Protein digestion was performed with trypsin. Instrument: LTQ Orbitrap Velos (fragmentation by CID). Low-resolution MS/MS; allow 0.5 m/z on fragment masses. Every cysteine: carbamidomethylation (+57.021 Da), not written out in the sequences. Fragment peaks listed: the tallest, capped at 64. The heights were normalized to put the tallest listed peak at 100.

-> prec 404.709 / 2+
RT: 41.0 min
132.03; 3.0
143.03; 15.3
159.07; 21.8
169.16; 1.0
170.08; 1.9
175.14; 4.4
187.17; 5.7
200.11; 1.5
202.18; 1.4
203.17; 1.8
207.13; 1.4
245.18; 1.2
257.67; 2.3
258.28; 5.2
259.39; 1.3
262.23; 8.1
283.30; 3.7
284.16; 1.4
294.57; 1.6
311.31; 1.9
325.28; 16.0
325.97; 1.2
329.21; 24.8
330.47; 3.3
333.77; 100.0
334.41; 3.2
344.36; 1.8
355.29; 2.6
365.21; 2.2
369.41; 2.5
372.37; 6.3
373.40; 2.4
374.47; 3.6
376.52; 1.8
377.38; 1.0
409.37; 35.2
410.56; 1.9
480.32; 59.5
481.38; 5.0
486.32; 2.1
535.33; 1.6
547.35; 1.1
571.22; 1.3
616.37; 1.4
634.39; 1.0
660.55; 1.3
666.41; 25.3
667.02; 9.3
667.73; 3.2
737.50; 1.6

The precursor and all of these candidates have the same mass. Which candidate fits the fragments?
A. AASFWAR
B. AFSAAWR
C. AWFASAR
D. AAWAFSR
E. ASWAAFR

D, AAWAFSR. Matched b and y ions stand at 8 for A, 5 for B, 6 for C, 12 for D and 6 for E.

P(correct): 99%
Matched peaks: {"b2": 143.03, "immonium W": 159.07, "y1": 175.14, "y2": 262.23, "b3": 329.21, "y5++": 333.77, "y6++": 369.41, "y3": 409.37, "y3 13C": 410.56, "y4": 480.32, "y4 13C": 481.38, "y5": 666.41}